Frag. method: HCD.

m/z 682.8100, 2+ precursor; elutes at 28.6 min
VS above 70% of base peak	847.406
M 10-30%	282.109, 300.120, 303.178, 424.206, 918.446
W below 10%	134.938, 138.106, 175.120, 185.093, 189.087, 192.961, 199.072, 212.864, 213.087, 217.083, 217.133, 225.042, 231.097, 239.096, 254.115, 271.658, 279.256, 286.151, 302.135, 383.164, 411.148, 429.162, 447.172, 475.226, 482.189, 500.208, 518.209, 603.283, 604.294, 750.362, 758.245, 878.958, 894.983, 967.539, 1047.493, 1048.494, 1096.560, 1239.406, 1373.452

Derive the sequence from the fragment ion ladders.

The precursor is at m/z 682.8100, its charge is 2+, and its neutral mass is 1363.605 Da.

y fragments, read from the C-terminus, starting with one water and one proton (19.018):
y1 175.120: +156.102 = R
y2 303.178: +128.058 = Q
y4 475.226: +172.048 = a gap (could be D + G, in either order)
y5 603.283: +128.057 = Q
y6 750.362: +147.079 = F
y7 847.406: +97.044 = P
y8 918.446: +71.040 = A
y9 1047.493: +129.047 = E
From the final y ion to the full peptide (MH+): 317.12 = a gap (could be M + W, in either order)

b-ion ladder, read starting at the N-terminus, from a single proton (1.007):
b2 217.083: +216.076 = a gap (could be D + T, or E + S, in either order)
b4 447.172: +230.089 = a gap (could be E + T, or M + V, in either order)
b5 518.209: +71.037 = A

Given the precursor mass, the b ion at 217.083 and the y ion at 1047.493 break bonds that are 101.04 apart: T

Reading, N- to C-terminus: [gap 216.076]TEAPFQ[gap 172.048]QR (unresolved stretches are given as masses).

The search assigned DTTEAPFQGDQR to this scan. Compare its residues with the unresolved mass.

216.076 = DT (calculated 216.075)
172.048 = GD (calculated 172.048)
Peptide mass: 1363.600 Da (calculated).

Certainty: 99%
What each peak is: 175.120 (y(1)); 189.087 (a(2)); 199.072 (b(2)-18); 213.087 (internal TE-18); 217.083 (b(2)); 231.097 (internal TE); 286.151 (y(2)-17); 300.120 (b(3)-18); 302.135 (internal TEA); 303.178 (y(2)); 424.206 (y(7)(2+)); 429.162 (b(4)-18); 447.172 (b(4)); 475.226 (y(4)); 500.208 (b(5)-18); 518.209 (b(5)); 603.283 (y(5)); 750.362 (y(6)); 847.406 (y(7)); 918.446 (y(8)); 1047.493 (y(9)); 1048.494 (y(9) M+1)